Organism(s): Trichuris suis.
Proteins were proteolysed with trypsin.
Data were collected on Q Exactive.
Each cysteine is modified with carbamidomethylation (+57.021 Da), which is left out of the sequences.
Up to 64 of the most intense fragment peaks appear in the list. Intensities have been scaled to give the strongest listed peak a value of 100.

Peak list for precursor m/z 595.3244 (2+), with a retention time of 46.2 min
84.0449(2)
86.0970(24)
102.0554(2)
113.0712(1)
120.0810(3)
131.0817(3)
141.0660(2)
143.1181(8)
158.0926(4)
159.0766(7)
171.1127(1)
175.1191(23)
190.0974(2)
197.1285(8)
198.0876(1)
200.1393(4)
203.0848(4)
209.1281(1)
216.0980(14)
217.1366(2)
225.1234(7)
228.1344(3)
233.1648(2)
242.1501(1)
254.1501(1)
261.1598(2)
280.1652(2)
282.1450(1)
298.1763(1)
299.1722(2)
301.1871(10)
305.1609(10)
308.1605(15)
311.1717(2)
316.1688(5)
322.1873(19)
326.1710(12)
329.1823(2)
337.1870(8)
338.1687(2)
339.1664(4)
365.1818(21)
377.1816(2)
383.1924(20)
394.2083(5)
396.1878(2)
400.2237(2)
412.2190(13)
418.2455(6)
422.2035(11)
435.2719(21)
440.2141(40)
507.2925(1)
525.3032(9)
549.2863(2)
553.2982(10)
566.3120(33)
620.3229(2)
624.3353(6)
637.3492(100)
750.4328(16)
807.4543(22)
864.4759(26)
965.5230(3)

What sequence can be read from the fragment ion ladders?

The precursor, m/z 595.3244 with charge state 2+, has neutral mass 1188.634 Da.

Stepping through the y ions from the C-terminus, beginning from water plus a proton (19.018):
y1 175.1191: +156.1013 = R
y2 322.1873: +147.0682 = F
y3 435.2719: +113.0846 = L/I
y4 566.3120: +131.0401 = M
y5 637.3492: +71.0372 = A
y6 750.4328: +113.0836 = L/I
y7 807.4543: +57.0215 = G
y8 864.4759: +57.0216 = G
y9 965.5230: +101.0471 = T
Subtract the last y ion from the whole peptide (MH+): 224.12 = an unresolved gap

b-ion series, N-terminus onward, starting at 1.007 (a proton):
b? 225.1234: +224.1161 = an unresolved gap
b? 326.1710: +101.0476 = T
b? 383.1924: +57.0214 = G
b? 440.2141: +57.0217 = G
b? 553.2982: +113.0841 = L/I
b? 624.3353: +71.0371 = A

Combined: (224.1161 Da)TGGLAMLFR. These steps give only the mass of each gap. Any L could be I.

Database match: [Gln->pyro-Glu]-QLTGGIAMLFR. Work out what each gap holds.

The gap of 224.1161 is [Gln->pyro-Glu]-QL, calculated 224.116.
The peptide's calculated mass is 1188.633 Da.

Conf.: almost certain, 99%
Assignments: a1 = 84.0449, immonium L/I = 86.0970, immonium F = 120.0810, TG-CO internal = 131.0817, TG-H2O internal = 141.0660, GI-CO internal = 143.1181, y1-NH3 = 158.0926, TG internal = 159.0766, GI internal = 171.1127, y1 = 175.1191, a2 = 197.1285, TGG-H2O internal = 198.0876, AM internal = 203.0848, TGG internal = 216.0980, b2 = 225.1234, GGI internal = 228.1344, LF-CO internal = 233.1648, GIA internal = 242.1501, LF internal = 261.1598, a3 = 298.1763, GGIA internal = 299.1722, y2-NH3 = 305.1609, b3-H2O = 308.1605, IAM internal = 316.1688, y2 = 322.1873, b3 = 326.1710, LTGG internal = 329.1823, b4-H2O = 365.1818, b4 = 383.1924, a5 = 412.2190, y3-NH3 = 418.2455, b5-H2O = 422.2035, y3 = 435.2719, b5 = 440.2141, a6 = 525.3032, y4-NH3 = 549.2863, b6 = 553.2982, y4 = 566.3120, y5-NH3 = 620.3229, b7 = 624.3353, y5 = 637.3492, y6 = 750.4328, y7 = 807.4543, y8 = 864.4759, y9 = 965.5230